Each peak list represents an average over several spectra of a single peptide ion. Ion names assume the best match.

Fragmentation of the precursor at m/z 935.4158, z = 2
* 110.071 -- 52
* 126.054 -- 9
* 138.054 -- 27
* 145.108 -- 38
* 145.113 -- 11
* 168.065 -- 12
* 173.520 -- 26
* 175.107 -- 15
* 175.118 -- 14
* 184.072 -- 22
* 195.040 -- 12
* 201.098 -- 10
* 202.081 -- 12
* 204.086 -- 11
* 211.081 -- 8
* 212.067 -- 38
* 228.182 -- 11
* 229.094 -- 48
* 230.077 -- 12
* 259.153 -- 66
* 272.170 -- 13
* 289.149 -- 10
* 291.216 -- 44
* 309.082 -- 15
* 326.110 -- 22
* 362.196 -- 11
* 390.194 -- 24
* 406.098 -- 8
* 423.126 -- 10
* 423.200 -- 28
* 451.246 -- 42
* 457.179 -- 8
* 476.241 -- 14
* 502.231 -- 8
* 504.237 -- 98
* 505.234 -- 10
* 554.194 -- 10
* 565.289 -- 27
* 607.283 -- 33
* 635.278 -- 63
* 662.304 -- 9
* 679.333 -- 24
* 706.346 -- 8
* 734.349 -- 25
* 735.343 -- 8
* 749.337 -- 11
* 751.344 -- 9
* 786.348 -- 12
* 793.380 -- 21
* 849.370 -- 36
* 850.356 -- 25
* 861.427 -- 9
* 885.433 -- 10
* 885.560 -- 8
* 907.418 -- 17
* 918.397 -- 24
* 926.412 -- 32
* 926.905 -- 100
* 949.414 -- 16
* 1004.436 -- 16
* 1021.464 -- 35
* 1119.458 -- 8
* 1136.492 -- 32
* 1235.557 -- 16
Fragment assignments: 291.216 [y1 +K(+144.10)], 451.246 [y2 +C(+57.02)], 565.289 [y3 +N], 679.333 [y4 +N], 793.380 [y5 +N], 907.418 [y6 +N], 1021.464 [y7 +N], 1136.492 [y8 +D], 1235.557 [y9 +V], 259.153 [b1 +(+144.10)-N], 390.194 [b2 +M], 504.237 [b3 +N], 635.278 [b4 +M], 734.349 [b5 +V], 849.370 [b6 +D], 662.304 [y4-17], 1004.436 [y7-17], 1119.458 [y8-17], 362.196 [a2], 476.241 [a3], 607.283 [a4], 706.346 [a5], 926.412 [p-18^2+], 926.905 [p-17^2+], 201.098 [internal NN-28], 202.081 [internal DN-28], 229.094 [internal NN], 230.077 [internal DN], 457.179 [internal NNNN], 145.108 [intact tag], 505.234 [b3 13C], 735.343 [b5 13C]
Candidate: (+144.10)-NMNMVDNNNNNC(+57.02)K(+144.10) (very strong)
Mods: an iTRAQ 4-plex tag on the N-terminus, carbamidomethylation on C12 and an iTRAQ 4-plex tag on K13
Calculated monoisotopic mass: 1868.8171 Da
Matched intensity: 65%

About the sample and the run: The biological material was derived from Plasmodium falciparum. Precursors were fragmented using HCD.